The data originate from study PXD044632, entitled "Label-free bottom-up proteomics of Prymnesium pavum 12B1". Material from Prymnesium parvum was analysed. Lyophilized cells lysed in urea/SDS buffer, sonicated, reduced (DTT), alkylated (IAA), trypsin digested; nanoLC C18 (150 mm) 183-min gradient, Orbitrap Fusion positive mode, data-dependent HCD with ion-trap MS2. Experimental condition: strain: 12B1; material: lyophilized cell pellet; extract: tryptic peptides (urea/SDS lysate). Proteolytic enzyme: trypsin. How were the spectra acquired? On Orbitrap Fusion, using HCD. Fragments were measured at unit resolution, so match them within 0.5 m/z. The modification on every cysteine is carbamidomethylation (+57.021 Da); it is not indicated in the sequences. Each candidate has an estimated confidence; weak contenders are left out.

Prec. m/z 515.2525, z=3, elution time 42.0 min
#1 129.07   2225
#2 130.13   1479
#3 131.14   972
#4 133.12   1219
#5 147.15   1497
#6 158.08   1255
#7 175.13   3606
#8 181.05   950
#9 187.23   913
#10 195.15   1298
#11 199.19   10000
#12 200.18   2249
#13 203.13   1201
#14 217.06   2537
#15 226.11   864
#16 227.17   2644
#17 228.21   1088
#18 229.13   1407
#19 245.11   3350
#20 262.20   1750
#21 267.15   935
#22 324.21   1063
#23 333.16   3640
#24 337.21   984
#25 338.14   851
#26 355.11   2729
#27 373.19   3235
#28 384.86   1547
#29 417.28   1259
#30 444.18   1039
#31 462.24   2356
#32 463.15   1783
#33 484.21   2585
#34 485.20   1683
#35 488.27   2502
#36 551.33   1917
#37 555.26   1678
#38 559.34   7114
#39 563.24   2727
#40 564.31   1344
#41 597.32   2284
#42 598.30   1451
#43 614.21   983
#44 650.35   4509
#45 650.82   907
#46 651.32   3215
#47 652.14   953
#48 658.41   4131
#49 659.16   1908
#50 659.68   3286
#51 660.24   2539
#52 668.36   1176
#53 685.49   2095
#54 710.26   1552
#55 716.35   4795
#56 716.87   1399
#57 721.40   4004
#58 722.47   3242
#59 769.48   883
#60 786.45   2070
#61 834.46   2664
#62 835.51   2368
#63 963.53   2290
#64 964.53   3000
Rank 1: LLCGHELASTEASR [confident]
Modifications: only the fixed ones | Elemental formula: C63H106N20O23S | Calculated mass: 1542.7460 Da | Precursor mass error: -6.7 ppm | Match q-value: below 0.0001 | Protein match: Uncharacterized protein (AB1Y20_004969, A0AB34J568) | Species: Prymnesium parvum | Precursor neutral mass: 1542.736 Da | Stretches of unproven order: C3-H5
Fragment matches: y1 (175.13), y2 (262.20), y3 (333.16), y4 (462.24), y5 (563.24), y6 (650.35), y7 (721.40), y8 (834.46), y9 (963.53), y12²⁺ (659.68), b2 (227.17), b6 (710.26), b13²⁺ (685.49), y1-NH3 (158.08), y2-NH3 (245.11), b11-H2O²⁺ (597.32), a2 (199.19), b4 or y4-H2O (444.18), y5 iso1 (564.31)